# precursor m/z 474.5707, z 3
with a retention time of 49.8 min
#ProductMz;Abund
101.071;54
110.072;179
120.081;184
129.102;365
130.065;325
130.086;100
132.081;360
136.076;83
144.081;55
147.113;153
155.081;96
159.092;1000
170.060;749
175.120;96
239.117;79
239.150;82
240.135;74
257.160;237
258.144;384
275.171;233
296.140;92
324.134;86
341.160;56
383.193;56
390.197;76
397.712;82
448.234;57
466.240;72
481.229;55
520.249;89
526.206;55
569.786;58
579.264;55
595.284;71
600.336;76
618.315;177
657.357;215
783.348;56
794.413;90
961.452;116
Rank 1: WPGWTHGPLDQK
Confidence: 0.99
Could also be: none close
Calculated mass: 1420.6888 Da
Precursor error: +1.0 ppm
Bond coverage: 10 of 11
Protein: SMB domain-containing protein (TINAG, A0ABI7X2L2)
Position in protein: 224-235
Stretches of unproven order: P8-L9
Peak assignments: 147.11 (y1) | 275.17 (y2) | 390.20 (y3) | 600.34 (y5) | 657.36 (y6) | 794.41 (y7) | 397.71 (y7²⁺) | 448.23 (y8²⁺) | 569.79 (y10²⁺) | 618.32 (y11²⁺) | 341.16 (b3) | 129.10 (y1-H2O) | 130.09 (y1-NH3) | 257.16 (y2-H2O) | 258.14 (y2-NH3) | 155.08 (int PG) | 383.19 (int GPLD) | 579.26 (int PGWTH) | 101.07 (immonium Q) | 110.07 (immonium H) | 159.09 (immonium W)

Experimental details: The sample originates from Felis catus. AA amyloid fibrils were extracted post-mortem from the kidney of a domestic short hair cat that died of renal failure in a shelter with high AA amyloidosis prevalence. The fibril extract was analysed by cryo-EM for structure and by LC-MS/MS to identify the fibril protein (serum amyloid A). There is a single proteomics run and no comparison groups. Kidney amyloid fibrils extracted by collagenase digestion, Tris-EDTA homogenisation and water extraction; urea/DTT solubilised, alkylated, trypsin digested, C18 cleanup; nanoLC C18 70 min gradient, Q Exactive positive mode, top-10 HCD DDA. Sample conditions: strain: domestic short hair; material: kidney; health: AA amyloidosis with renal failure; setting: animal shelter. Digestion: trypsin. Measured on Q Exactive (HCD).